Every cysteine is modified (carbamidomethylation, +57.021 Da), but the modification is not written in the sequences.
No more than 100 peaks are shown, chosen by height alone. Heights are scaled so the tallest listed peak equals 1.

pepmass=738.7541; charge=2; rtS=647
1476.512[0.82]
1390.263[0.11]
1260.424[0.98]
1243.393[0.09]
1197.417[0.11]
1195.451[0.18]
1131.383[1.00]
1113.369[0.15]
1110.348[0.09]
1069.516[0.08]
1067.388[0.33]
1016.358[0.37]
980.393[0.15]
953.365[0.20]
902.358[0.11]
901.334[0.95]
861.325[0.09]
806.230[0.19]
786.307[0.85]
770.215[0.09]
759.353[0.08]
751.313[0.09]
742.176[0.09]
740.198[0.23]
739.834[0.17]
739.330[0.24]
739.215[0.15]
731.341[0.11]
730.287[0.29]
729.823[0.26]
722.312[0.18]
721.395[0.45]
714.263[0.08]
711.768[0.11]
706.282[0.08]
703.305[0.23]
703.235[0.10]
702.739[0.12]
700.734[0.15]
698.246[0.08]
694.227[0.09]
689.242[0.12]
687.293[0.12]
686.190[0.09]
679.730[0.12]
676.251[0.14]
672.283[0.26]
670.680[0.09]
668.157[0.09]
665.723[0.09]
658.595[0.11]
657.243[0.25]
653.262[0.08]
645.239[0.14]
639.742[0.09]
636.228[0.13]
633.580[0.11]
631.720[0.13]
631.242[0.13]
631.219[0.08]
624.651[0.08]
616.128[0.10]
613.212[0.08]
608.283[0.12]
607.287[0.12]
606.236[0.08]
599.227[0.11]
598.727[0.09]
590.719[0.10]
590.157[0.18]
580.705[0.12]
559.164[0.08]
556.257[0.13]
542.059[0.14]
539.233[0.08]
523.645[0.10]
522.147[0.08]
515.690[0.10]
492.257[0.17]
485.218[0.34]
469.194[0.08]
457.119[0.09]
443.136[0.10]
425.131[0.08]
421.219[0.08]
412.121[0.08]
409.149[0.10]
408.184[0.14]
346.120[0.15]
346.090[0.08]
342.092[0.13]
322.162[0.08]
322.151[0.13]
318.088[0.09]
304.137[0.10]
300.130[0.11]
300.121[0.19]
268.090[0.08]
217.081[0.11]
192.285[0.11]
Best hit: SEEDDDDDAYM[Oxidation]R
Estimated confidence: very strong
Elemental formula: C56H81N15O30S; Monoisotopic mass: 1475.4994 Da; Backbone bonds with an ion: 9 of 11; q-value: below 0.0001; Precursor neutral mass: 1475.494 Da; Residues the ladder does not order: S1-E2, M11-R12
Explained peaks: 217.081: b2, 322.151: y2, 346.090: int DDD, 346.120: b3, 421.219: y3-CH4SO, 443.136: b4-H2O, 485.218: y3, 492.257: y4-CH4SO, 539.233: y4-NH3, 556.257: y4, 653.262: y5-H2O, 722.312: y6-CH4SO, 786.307: y6, 806.230: b7, 901.334: y7, 1016.358: y8, 1067.388: y9-CH4SO, 1113.369: y9-H2O, 1131.383: y9, 1243.393: y10-NH3, 1260.424: y10, 1476.512: precursor

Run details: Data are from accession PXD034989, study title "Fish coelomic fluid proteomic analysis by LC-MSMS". Proteolytic enzyme: trypsin. Spectra from timsTOF Pro.